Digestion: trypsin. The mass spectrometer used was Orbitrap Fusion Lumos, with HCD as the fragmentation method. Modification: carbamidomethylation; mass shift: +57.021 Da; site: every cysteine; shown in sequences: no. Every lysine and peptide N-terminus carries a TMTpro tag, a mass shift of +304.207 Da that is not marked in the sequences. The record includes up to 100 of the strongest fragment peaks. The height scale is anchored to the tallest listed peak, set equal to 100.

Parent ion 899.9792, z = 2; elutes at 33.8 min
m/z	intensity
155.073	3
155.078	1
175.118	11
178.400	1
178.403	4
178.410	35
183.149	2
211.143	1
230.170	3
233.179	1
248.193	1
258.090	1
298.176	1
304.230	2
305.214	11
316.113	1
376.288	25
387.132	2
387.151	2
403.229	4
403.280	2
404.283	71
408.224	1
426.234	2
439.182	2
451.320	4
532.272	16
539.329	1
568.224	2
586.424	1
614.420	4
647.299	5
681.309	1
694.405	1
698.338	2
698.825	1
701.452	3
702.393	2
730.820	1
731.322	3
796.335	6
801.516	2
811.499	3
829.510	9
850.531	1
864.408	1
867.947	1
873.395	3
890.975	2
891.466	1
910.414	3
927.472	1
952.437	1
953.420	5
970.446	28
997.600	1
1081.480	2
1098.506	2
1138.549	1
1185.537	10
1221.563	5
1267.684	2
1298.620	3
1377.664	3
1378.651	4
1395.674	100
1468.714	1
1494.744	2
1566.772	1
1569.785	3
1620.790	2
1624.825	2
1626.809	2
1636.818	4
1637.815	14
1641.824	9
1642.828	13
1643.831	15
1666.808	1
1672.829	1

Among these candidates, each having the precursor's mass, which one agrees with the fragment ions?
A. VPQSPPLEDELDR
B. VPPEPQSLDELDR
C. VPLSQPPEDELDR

Choice C, VPLSQPPEDELDR. Tally of matched b and y ions: 10 for A, 10 for B and 17 for C.

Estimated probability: 0.99
Fragment annotation: y1 at 175.118, y3 at 403.229, y4 at 532.272, y5 at 647.299, y7 at 873.395, y8 at 970.446, y9 at 1098.506, y10 at 1185.537, y11 at 1298.620, y12 at 1395.674, y12 2+ at 698.338, b1 at 404.283, b3 at 614.420, b4 at 701.452, b5 at 829.510, b9 at 1267.684, b12 at 1624.825, y8-H2O at 952.437, y8-NH3 at 953.420, y9-NH3 at 1081.480, y12-H2O at 1377.664, y12-NH3 at 1378.651, b5-H2O at 811.499, a1 at 376.288, a3 at 586.424, a5 at 801.516, prec-H2O 2+ at 890.975, prec-NH3 2+ at 891.466, int(PL-CO) at 183.149, int(PL) at 211.143, int(PLS) at 298.176, int(PLSQ) at 426.234, int(PPED) at 439.182, int(PPEDE) at 568.224, int(PPEDEL) at 681.309, intact tag at 305.214